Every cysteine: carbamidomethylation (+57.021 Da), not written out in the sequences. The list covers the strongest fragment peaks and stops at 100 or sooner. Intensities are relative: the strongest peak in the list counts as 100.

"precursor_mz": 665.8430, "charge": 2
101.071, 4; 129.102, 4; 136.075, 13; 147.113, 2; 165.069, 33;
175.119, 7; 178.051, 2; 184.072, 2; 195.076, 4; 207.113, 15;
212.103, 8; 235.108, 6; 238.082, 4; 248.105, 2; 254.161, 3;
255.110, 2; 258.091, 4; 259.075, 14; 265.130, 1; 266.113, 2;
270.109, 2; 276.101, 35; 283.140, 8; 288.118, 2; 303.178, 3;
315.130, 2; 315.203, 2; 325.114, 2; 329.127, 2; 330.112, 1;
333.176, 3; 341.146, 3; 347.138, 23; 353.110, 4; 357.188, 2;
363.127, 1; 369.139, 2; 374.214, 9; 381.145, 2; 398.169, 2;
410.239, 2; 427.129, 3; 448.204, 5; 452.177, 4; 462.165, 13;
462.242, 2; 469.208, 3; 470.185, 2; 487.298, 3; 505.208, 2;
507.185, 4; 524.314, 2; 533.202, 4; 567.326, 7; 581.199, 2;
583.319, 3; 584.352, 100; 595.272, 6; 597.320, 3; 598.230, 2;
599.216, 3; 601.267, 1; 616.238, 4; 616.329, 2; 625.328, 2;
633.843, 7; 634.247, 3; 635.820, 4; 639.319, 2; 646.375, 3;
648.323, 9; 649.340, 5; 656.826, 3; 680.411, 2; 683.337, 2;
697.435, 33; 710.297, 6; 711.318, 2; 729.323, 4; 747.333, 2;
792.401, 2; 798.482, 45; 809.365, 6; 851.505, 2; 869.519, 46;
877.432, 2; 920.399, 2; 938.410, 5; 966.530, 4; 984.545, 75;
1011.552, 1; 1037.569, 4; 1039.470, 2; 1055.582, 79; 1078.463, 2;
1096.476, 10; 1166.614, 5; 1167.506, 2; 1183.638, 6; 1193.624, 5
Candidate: M(+15.99)QADATLPIAQR (almost certain, 99%)
Molecular formula: C55H95N17O19S
Monoisotopic mass: 1329.6711 Da
Precursor mass error: +0.3 ppm
Intensity explained: 72%
From protein: Uncharacterized protein (KIW84_071829, A0A9D4ZU85)
Location: 137-148
Organism: Pisum sativum
Peak identities: 101.071 imm Q, 175.119 y1, 212.103 b2-CH4SO, 248.105 a2, 258.091 b2-H2O, 259.075 b2-NH3, 270.109 int(DAT-H2O), 276.101 b2, 283.140 b3-CH4SO, 288.118 int(DAT), 303.178 y2, 315.130 int(QAD), 329.127 b3-H2O, 330.112 b3-NH3, 347.138 b3, 357.188 y3-NH3, 374.214 y3, 398.169 b4-CH4SO, 410.239 int(PIAQ), 462.165 b4, 487.298 y4, 505.208 a5, 533.202 b5, 567.326 y5-NH3, 583.319 y11-H2O²⁺, 584.352 y5, 616.238 b6-H2O, 633.843 prec-CH4SO²⁺, 634.247 b6, 680.411 y6-NH3, 683.337 b7-CH4SO, 697.435 y6, 729.323 b7-H2O, 747.333 b7, 798.482 y7, 851.505 y8-H2O, 869.519 y8, 966.530 y9-H2O, 984.545 y9, 1037.569 y10-H2O, 1055.582 y10, 1166.614 y11-NH3, 1183.638 y11

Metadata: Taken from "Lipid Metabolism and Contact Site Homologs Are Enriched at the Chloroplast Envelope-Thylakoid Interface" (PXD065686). The sample derives from Lathyrus oleraceus. Sample details: material: chloroplast membrane fraction; extract: sucrose gradient membrane fraction, in-gel tryptic digest. Digestion of the proteins employed trypsin. Instrument for these spectra: Orbitrap Eclipse.